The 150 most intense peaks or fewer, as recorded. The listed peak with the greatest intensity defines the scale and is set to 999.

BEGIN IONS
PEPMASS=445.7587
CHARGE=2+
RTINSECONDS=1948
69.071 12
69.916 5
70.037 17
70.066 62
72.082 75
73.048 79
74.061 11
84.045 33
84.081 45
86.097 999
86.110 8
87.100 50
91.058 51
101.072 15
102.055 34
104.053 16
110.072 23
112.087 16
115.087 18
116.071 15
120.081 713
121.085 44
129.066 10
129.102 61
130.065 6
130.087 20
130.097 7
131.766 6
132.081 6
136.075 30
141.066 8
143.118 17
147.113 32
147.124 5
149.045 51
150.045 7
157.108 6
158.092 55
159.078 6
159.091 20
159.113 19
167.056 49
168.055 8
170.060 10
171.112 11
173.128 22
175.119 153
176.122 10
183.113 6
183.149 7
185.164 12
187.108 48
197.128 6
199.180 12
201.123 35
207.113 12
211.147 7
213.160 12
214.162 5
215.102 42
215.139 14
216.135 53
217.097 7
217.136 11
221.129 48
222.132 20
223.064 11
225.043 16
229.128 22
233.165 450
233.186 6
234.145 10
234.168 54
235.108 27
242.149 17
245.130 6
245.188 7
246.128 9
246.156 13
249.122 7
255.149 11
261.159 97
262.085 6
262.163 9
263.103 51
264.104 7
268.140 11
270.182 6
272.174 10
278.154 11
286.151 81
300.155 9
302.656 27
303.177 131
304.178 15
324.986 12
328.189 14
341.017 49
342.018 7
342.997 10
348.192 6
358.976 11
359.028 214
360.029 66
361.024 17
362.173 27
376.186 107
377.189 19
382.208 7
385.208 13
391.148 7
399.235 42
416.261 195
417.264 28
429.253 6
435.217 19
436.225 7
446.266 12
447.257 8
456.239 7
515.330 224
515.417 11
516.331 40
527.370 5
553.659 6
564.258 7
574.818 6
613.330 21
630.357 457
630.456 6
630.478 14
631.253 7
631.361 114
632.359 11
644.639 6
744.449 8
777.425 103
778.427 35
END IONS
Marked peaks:
- 175.119: y1 +R
- 246.156: y2 +A
- 303.177: y3 +G
- 416.261: y4 +L
- 515.330: y5 +V
- 630.357: y6 +D
- 777.425: y7 +F
- 261.159: b2 +LF
- 376.186: b3 +D
- 157.108: y1-H2O
- 158.092: y1-NH3
- 229.128: y2-NH3
- 286.151: y3-NH3
- 399.235: y4-NH3
- 613.330: y6-NH3
- 233.165: a2
- 348.192: a3
- 101.072: int(GA-CO)
- 129.066: int(GA)
- 143.118: int(LG-CO)
- 171.112: int(LG)
- 185.164: int(VL-CO)
- 187.108: int(DV-CO)
- 213.160: int(VL)
- 215.102: int(DV)
- 235.108: int(FD-CO)
- 242.149: int(LGA)
- 263.103: int(FD)
- 270.182: int(VLG)
- 328.189: int(DVL)
- 362.173: int(FDV)
- 385.208: int(DVLG)
- 72.082: imm. V
- 86.097: imm. L/I
- 112.087: imm. R-NH3
- 120.081: imm. F
- 87.100: imm. L/I 13C
- 121.085: imm. F 13C
- 176.122: y1 13C
- 234.168: a2 13C
- 262.163: b2 13C
- 264.104: int(FD) 13C
- 304.178: y3 13C
- 377.189: b3 13C
- 417.264: y4 13C
- 516.331: y5 13C
- 778.427: y7 13C
Plausible peptides:
#1 LFDVLGAR (99%)
Elemental formula: C41H67N11O11
Precursor error: +0.8 ppm
Bonds covered: 7 of 7
Protein match: Dolichyl-diphosphooligosaccharide--protein glycosyltransferase subunit 2 (EmuJ_000365000, A0A068Y2B5)
Taxon: Echinococcus multilocularis
Observed mass: 889.503 Da

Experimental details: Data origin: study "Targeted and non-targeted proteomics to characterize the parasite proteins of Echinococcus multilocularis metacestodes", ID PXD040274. This sample is of Echinococcus multilocularis origin. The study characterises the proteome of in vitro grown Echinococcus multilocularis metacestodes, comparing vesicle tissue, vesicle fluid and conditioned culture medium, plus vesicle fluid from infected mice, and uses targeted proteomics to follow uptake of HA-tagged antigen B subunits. Cleavage enzyme: trypsin. Fragmented using HCD.